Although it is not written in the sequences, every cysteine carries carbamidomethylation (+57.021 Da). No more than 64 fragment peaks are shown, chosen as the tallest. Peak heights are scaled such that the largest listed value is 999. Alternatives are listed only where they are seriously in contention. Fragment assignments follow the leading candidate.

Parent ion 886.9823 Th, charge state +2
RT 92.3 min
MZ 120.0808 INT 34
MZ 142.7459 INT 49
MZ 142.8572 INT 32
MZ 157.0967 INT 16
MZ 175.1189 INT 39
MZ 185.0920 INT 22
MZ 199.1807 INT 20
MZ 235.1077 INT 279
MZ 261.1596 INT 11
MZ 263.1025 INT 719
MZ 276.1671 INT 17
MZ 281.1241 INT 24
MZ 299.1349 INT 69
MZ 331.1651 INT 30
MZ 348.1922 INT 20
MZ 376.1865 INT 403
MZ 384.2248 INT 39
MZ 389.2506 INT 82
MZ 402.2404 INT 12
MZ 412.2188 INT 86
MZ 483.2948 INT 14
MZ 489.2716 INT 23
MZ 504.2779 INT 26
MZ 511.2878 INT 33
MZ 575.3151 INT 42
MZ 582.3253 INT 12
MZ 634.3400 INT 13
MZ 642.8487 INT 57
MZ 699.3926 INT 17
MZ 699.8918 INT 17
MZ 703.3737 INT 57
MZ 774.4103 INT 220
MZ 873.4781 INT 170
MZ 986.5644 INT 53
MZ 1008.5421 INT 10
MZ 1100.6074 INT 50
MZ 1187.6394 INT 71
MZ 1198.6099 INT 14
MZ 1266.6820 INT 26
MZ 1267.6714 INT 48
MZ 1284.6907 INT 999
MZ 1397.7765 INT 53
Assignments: immonium F 120.0808 | internal PS-CO 157.0967 | y1 175.1189 | internal PS 185.0920 | a2 235.1077 | internal FL 261.1596 | b2 263.1025 | y2 276.1671 | internal PSN-H2O 281.1241 | internal PSN 299.1349 | a3 348.1922 | b3 376.1865 | y3 389.2506 | internal LPSN 412.2188 | b4 489.2716 | y4 504.2779 | internal PSNLV 511.2878 | y5 575.3151 | internal PSNLVA 582.3253 | y12-NH3++ 634.3400 | y12++ 642.8487 | y13++ 699.3926 | y13++ 13C 699.8918 | y6 703.3737 | y7 774.4103 | y8 873.4781 | y9 986.5644 | y10 1100.6074 | y11 1187.6394 | y12-H2O 1266.6820 | y12-NH3 1267.6714 | y12 1284.6907 | y13 1397.7765
Likeliest peptide: DFLLPSNLVAQADLTR
Reliability: 0.99
Competing matches: none
Mass error: +1.8 ppm | Backbone bonds with an ion: 14 of 15 | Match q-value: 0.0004 | Stretches of unproven order: D1-F2

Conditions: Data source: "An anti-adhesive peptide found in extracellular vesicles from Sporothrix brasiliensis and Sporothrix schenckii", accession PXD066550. Organism of origin: Sporothrix sp. Extracellular vesicles were isolated from two sporotrichosis agents, Sporothrix brasiliensis and Sporothrix schenckii, grown on solid medium, and their protein cargo was characterised by label-free proteomics to find shared and species-specific components. Three biological replicates per species were run, mostly in technical duplicate. Peptides were produced with trypsin as the protease. MS2 spectra: HCD, acquired on Orbitrap Exploris 480.